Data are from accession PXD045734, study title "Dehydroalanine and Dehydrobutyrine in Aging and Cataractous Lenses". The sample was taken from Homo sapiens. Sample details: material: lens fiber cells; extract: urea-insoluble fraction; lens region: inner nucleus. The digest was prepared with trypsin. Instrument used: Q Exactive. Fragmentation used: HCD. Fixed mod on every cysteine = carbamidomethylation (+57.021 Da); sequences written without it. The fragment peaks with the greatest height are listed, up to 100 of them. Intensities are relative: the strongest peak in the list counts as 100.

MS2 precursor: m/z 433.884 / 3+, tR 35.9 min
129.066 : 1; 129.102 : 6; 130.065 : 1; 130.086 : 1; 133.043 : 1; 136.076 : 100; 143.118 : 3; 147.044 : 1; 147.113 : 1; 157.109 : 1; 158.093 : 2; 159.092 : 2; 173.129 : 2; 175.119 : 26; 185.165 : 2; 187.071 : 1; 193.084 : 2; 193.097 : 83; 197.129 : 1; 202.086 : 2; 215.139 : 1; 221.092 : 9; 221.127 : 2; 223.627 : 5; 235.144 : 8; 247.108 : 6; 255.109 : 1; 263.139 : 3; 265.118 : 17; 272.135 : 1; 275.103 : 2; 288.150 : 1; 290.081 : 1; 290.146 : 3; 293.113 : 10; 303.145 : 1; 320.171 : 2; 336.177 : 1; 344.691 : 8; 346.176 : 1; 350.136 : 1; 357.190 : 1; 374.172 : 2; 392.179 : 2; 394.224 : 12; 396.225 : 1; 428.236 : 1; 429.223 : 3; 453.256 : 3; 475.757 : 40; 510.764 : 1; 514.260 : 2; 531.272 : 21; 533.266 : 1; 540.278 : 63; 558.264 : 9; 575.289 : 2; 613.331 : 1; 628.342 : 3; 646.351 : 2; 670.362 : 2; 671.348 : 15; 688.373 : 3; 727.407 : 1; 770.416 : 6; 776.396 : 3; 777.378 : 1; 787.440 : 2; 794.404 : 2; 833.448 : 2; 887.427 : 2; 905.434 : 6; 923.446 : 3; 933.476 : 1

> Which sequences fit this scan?
GYQ[Deamidated]YVLERDR [99%]

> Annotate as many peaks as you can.
immonium Y = 136.08, y1-18 = 157.11, y1-17 = 158.09, y1 = 175.12, a2 = 193.10, b2 = 221.09, y3^2 = 223.63, internal YV-28 = 235.14, internal YV = 263.14, internal YQ[Deamidated]-28 = 265.12, y2-18 = 272.14, y4^2 = 288.15, y2 = 290.15, internal YQ[Deamidated] = 293.11, y5-17^2 = 336.18, y5^2 = 344.69, b3 = 350.14, internal Q[Deamidated]YV = 392.18, y6^2 = 394.22, y3-18 = 428.24, y3-17 = 429.22, y7^2 = 475.76, internal LERD = 514.26, y8-18^2 = 531.27, y8^2 = 540.28, y4-17 = 558.26, y4 = 575.29, y5-18 = 670.36, y5-17 = 671.35, y5 = 688.37, y6-17 = 770.42, y6 = 787.44, y7-17 = 933.48

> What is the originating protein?
Beta-crystallin A2 (CRYBA2, P53672), residues 160 to 169.